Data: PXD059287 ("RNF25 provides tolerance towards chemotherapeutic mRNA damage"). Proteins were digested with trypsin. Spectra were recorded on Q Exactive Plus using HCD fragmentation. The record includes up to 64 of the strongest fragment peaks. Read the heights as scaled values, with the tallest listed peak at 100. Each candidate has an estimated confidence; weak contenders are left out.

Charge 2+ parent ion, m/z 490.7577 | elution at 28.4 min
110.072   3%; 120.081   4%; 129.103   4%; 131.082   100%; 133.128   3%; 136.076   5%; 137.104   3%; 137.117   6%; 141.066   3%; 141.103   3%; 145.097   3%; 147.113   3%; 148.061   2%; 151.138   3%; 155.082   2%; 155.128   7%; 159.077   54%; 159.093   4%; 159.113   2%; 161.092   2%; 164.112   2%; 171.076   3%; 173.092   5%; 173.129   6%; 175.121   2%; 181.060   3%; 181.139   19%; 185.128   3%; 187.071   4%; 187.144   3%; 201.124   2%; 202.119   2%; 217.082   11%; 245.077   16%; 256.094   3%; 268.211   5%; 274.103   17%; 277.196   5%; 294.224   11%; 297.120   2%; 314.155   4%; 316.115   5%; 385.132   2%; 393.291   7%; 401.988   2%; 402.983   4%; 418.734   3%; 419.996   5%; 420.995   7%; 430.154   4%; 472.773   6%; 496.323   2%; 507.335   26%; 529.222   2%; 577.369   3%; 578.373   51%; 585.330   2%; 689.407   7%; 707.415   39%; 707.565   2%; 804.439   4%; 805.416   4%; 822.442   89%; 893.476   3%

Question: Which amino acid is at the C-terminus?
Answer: Arginine, R.

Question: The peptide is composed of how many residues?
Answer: The peptide is 9 residues long.

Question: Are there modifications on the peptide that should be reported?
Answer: Yes, the peptide has a heavy SILAC label on R9.

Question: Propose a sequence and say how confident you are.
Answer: SADEANVLR[Label:13C(6)], high, 99%

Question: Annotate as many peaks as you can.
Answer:
131.08	a2
822.44	y7
159.08	b2
578.37	y5
707.42	y6
507.34	y4
181.14	y1
274.10	b3
245.08	int(DE)
294.22	y2
217.08	int(DE-CO)
393.29	y3
689.41	y6-H2O
316.12	int(ADE)
277.20	y2-NH3
804.44	y7-H2O
187.07	int(AD)
430.15	int(DEAN)
805.42	y7-NH3
141.07	b2-H2O
893.48	y8
256.09	b3-H2O
164.11	y1-NH3
385.13	b4-H2O